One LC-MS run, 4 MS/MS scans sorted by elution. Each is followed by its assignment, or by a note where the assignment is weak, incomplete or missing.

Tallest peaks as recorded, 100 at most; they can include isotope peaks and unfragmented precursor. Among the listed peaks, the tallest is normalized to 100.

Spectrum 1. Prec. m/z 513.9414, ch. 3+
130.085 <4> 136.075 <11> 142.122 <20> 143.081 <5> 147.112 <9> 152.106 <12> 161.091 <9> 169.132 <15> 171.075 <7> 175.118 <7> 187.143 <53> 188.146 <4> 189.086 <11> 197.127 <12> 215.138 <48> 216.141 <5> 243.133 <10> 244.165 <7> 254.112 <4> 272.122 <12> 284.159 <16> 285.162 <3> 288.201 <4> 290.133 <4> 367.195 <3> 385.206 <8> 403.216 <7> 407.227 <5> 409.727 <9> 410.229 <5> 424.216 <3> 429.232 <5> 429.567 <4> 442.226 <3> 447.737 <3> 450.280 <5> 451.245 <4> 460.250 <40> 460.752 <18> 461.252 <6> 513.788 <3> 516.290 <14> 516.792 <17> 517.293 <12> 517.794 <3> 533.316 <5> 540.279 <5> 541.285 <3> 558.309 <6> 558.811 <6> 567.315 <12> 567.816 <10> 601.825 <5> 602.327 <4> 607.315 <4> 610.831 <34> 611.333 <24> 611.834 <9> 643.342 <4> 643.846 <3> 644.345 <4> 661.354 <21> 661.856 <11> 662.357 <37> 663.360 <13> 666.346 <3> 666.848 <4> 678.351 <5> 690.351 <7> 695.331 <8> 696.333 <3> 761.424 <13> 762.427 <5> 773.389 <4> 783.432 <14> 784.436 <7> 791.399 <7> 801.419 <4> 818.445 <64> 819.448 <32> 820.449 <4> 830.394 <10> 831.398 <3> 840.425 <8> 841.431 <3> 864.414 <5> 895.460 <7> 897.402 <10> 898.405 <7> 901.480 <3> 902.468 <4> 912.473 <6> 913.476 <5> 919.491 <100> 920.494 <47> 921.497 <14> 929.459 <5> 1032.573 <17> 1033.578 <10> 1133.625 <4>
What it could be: no confident match

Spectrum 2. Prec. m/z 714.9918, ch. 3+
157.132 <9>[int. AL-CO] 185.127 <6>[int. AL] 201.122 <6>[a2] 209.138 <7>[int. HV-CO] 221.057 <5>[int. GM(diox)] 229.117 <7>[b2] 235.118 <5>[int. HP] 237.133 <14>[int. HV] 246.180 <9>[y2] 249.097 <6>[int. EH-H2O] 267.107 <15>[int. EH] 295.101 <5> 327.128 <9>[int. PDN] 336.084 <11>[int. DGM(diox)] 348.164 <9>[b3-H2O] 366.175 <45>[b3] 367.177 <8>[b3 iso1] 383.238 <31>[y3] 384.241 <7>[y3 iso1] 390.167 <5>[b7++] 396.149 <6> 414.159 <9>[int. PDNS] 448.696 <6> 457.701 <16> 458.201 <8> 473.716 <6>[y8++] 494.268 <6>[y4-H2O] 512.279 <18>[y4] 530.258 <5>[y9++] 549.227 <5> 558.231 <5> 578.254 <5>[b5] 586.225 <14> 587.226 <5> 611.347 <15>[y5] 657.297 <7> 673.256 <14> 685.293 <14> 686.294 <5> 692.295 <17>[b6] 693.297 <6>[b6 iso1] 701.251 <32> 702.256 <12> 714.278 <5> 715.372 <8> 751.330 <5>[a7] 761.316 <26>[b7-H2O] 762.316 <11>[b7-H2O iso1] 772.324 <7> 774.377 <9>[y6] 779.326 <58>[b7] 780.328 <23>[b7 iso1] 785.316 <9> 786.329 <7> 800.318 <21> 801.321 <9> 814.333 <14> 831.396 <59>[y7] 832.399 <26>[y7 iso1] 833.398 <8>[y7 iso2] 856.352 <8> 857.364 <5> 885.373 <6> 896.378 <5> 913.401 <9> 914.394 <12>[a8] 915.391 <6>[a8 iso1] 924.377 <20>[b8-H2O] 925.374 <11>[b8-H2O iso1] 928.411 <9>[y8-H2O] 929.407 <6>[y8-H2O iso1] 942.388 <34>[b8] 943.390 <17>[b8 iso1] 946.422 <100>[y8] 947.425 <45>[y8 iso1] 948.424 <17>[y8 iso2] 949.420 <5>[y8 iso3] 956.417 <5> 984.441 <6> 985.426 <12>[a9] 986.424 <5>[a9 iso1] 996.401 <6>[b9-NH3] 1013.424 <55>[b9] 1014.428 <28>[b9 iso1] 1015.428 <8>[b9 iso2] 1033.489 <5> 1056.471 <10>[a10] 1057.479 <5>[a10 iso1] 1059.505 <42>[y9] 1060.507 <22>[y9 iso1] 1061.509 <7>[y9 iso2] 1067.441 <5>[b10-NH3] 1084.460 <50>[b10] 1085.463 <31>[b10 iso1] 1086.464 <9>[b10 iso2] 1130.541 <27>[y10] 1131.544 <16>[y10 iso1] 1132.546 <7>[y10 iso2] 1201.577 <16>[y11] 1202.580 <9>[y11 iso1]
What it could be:
1. VEHPDNSYAALDGM(diox)VEHVK (90%)

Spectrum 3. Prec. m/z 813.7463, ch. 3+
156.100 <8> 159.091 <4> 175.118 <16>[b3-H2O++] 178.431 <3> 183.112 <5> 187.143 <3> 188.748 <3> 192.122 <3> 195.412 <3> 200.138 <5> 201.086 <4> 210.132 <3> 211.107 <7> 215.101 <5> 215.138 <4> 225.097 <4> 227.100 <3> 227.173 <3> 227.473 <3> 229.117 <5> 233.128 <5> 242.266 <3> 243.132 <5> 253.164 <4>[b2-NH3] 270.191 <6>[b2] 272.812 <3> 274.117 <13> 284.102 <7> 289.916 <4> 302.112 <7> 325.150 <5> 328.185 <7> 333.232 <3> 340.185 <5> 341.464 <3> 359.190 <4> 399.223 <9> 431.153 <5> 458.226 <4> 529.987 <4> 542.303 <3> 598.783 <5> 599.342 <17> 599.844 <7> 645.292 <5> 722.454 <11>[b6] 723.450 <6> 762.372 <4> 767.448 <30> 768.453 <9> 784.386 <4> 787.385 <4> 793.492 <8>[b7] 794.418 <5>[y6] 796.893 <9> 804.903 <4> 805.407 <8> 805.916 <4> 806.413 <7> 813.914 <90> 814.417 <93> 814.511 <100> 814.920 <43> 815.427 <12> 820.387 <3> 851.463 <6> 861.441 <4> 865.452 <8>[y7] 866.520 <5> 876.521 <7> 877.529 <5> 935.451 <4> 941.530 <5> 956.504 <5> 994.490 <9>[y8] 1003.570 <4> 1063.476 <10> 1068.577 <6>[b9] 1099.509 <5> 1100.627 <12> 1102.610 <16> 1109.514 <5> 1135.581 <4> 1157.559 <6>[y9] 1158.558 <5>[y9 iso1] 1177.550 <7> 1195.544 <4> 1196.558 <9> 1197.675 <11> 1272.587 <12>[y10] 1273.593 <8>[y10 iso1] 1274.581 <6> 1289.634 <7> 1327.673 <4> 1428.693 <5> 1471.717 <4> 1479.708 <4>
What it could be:
1. IRPIIEAM(ox)QVDYEAM(diox)TLNRK (30%)
2. other (70%)

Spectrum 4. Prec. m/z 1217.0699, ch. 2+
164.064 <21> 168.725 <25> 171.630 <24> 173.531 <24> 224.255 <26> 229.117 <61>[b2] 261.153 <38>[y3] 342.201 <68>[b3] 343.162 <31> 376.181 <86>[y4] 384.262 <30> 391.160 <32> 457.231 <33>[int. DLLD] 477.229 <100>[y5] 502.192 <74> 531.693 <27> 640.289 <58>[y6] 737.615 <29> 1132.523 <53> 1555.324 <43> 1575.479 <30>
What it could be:
1. IDLLDASQYVTIM(ox)NEAYTN(deam)GGK (85%)
2. other (15%)

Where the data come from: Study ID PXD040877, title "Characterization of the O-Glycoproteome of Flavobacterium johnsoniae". The sample originates from Flavobacterium johnsoniae UW101. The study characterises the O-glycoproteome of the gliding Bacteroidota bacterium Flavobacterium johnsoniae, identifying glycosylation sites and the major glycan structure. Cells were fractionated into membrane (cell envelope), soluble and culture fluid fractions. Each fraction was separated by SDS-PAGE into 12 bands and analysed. Sample conditions: strain: UW101; material: soluble fraction; extract: SDS-PAGE gel bands, trypsin digest. Protease for the digest: trypsin. Spectra from Orbitrap Fusion Lumos.